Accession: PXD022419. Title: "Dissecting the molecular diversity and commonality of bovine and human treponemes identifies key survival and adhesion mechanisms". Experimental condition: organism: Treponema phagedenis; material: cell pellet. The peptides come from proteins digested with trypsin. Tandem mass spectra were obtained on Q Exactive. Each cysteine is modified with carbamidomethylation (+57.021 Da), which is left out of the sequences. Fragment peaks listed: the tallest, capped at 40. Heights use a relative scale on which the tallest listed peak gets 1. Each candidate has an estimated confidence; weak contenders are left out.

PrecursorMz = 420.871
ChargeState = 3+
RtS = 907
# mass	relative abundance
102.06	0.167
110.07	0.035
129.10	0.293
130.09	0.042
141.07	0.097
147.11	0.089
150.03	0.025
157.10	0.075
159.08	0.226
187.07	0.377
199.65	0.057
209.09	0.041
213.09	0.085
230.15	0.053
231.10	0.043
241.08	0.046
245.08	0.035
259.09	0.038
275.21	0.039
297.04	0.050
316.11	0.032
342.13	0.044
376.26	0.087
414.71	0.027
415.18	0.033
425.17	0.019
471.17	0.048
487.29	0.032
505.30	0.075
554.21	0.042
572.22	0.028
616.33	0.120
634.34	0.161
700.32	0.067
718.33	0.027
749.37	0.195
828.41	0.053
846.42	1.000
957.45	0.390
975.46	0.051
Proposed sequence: VGEEPN(+0.98)EETKK
Estimated confidence: near certain
PTMs: deamidation on N6 | Calculated monoisotopic mass: 1259.5881 Da | Share of listed intensity explained: 91% | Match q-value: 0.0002 | From protein: Sulfatase-modifying factor enzyme-like domain-containing protein (TPHV1_80003, A0A0B7H1Y9) | Neutral mass: 1259.591 Da
Fragment matches: [(102.06, "Imm-E"), (129.10, "a2"), (130.09, "y1-NH3"), (147.11, "y1"), (157.10, "b2"), (159.08, "GE-CO internal"), (187.07, "GE internal"), (213.09, "PN(+0.98) internal"), (230.15, "TK internal"), (231.10, "ET internal"), (241.08, "EE-H2O internal"), (245.08, "N(+0.98)E internal"), (259.09, "EE internal"), (275.21, "y2"), (316.11, "GEE internal"), (342.13, "EPN(+0.98) internal"), (376.26, "y3"), (414.71, "y7-H2O^2+"), (415.18, "b4"), (471.17, "EEPN(+0.98) internal"), (487.29, "y4-H2O"), (505.30, "y4"), (572.22, "PN(+0.98)EET internal"), (616.33, "y5-H2O"), (634.34, "y5"), (700.32, "PN(+0.98)EETK internal"), (749.37, "y6"), (828.41, "y7-H2O"), (846.42, "y7"), (957.45, "y8-H2O"), (975.46, "y8")]